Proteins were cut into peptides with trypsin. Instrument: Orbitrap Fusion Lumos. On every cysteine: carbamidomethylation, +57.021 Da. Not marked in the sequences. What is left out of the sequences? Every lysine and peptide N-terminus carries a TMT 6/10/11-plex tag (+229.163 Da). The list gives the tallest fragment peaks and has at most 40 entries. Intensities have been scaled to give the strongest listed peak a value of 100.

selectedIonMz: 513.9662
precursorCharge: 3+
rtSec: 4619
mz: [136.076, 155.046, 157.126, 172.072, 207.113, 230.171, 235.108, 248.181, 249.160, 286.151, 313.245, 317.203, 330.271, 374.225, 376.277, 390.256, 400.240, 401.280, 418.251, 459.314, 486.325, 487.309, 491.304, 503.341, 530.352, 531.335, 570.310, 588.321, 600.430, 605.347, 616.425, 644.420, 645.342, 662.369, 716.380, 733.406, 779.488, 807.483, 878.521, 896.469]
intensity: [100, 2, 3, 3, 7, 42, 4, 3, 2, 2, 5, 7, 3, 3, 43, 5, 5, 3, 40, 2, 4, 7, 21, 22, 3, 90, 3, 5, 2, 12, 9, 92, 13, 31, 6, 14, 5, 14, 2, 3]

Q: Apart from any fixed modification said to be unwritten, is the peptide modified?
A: No modifications to list.

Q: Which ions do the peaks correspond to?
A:
136.076: imm(Y)
172.072: int(GN)
207.113: int(YA-CO)
230.171: whole tag
235.108: int(YA)
317.203: b1
376.277: y1
390.256: a2
400.240: b2-H2O
418.251: b2
491.304: y2
503.341: a3
531.335: b3
588.321: y3-NH3
605.347: y3
616.425: a4
644.420: b4
645.342: y4-NH3
662.369: y4
716.380: y5-NH3
733.406: y5
779.488: a5
807.483: b5
878.521: b6
896.469: y6

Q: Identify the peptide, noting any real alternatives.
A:
#1 STILYAGNDK 99%